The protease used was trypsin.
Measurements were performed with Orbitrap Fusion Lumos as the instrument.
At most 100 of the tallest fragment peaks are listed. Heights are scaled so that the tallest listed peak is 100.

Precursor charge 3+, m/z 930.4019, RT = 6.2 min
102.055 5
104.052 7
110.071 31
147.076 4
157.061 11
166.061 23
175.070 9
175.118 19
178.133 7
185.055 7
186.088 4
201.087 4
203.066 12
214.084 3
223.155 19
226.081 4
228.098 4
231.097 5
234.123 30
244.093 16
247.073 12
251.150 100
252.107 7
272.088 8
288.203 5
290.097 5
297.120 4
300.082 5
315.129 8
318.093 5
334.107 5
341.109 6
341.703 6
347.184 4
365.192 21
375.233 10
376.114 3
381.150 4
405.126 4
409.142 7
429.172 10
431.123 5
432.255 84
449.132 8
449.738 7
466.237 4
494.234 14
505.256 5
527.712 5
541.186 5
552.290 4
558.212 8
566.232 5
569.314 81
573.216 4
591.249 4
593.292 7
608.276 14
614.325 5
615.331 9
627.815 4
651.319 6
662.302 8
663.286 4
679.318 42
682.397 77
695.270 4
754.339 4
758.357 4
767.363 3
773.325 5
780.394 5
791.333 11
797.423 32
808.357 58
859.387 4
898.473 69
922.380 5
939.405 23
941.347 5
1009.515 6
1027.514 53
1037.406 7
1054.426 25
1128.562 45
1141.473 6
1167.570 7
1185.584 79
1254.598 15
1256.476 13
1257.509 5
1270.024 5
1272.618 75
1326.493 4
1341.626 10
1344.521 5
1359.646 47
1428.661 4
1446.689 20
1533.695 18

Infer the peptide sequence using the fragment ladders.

Taking the precursor at m/z 930.4019 with its charge of 3+, we get a neutral mass of 2788.184 Da.

y series | from C-terminus | start H2O + H+ (19.018):
y1 175.118: +156.100 = R
y2 288.203: +113.085 = L/I
y3 375.233: +87.030 = S
y4 432.255: +57.022 = G
y5 569.314: +137.059 = H
y6 682.397: +113.083 = L/I
y7 797.423: +115.026 = D
y8 898.473: +101.050 = T
y9 1027.514: +129.041 = E
y10 1128.562: +101.048 = T
y11 1185.584: +57.022 = G
y12 1272.618: +87.034 = S
y13 1359.646: +87.028 = S
y14 1446.689: +87.043 = S
From the final y ion to the full peptide (MH+): 1342.50 = a stretch of undetermined residues

b ions in order from the N-terminus, measured from a proton (1.007):
b2 251.150: +250.143 = a gap, perhaps H + L/I
b3 365.192: +114.042 = N
b4 494.234: +129.042 = E
b5 608.276: +114.042 = N
b6 679.318: +71.042 = A
b7 808.357: +129.039 = E
b8 939.405: +131.048 = M
b9 1054.426: +115.021 = D
b11 1256.476: +202.050 = a gap, perhaps D + S

Given the precursor mass, the b ion at 1256.476 and the y ion at 1446.689 break bonds that are 87.03 apart: S

Sequence with mass gaps: (250.143 Da)NENAEMD(202.050 Da)SSSSGTETDLHGSLR. L stands for leucine or isoleucine, which have the same mass.

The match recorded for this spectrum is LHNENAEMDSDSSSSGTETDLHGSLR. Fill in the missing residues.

Gap 250.143 -> LH (250.143)
Gap 202.050 -> SD (202.059)
Peptide mass: 2788.184 Da (calculated).

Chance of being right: 99%
Marked peaks: [(102.06, "E immonium"), (104.05, "M immonium"), (110.07, "H immonium"), (147.08, "int(SS-CO)"), (157.06, "int(SS-H2O)"), (175.07, "int(SS)"), (175.12, "y(1)"), (185.06, "int(DS-H2O)"), (186.09, "int(NA)"), (201.09, "int(AE)"), (203.07, "int(DS)"), (223.16, "a(2)"), (226.08, "int(NE-H2O)"), (231.10, "int(TE)"), (244.09, "int(NE)"), (247.07, "int(MD)"), (251.15, "b(2)"), (252.11, "int(HN)"), (272.09, "int(SDS-H2O)"), (288.20, "y(2)"), (290.10, "int(SDS)"), (297.12, "int(ENA-H2O)"), (300.08, "int(DSD-H2O)"), (315.13, "int(ENA)"), (318.09, "int(DSD)"), (334.11, "int(MDS)"), (341.70, "y(6)++"), (347.18, "b(3)-H2O"), (365.19, "b(3)"), (375.23, "y(3)"), (376.11, "int(EMD)"), (381.15, "int(HNE)"), (405.13, "int(DSDS)"), (429.17, "int(NENA)"), (432.26, "y(4)"), (449.13, "int(MDSD)"), (449.74, "y(8)++"), (466.24, "a(4)"), (494.23, "b(4)"), (505.26, "y(9)-H2O++"), (527.71, "b(9)++"), (552.29, "y(5)-NH3"), (569.31, "y(5)"), (591.25, "b(5)-NH3"), (593.29, "y(11)++"), (608.28, "b(5)"), (651.32, "a(6)"), (679.32, "b(6)"), (682.40, "y(6)"), (758.36, "y(15)-H2O++"), (767.36, "y(15)++"), (780.39, "y(7)-NH3"), (791.33, "b(7)-NH3"), (797.42, "y(7)"), (808.36, "b(7)"), (859.39, "y(17)-H2O++"), (898.47, "y(8)"), (939.41, "b(8)"), (1027.51, "y(9)"), (1037.41, "b(9)-NH3"), (1054.43, "b(9)"), (1128.56, "y(10)"), (1167.57, "y(11)-H2O"), (1185.58, "y(11)"), (1254.60, "y(12)-H2O"), (1256.48, "b(11)"), (1270.02, "y(24)++"), (1272.62, "y(12)"), (1326.49, "b(12)-NH3"), (1341.63, "y(13)-H2O"), (1359.65, "y(13)"), (1428.66, "y(14)-H2O"), (1446.69, "y(14)")]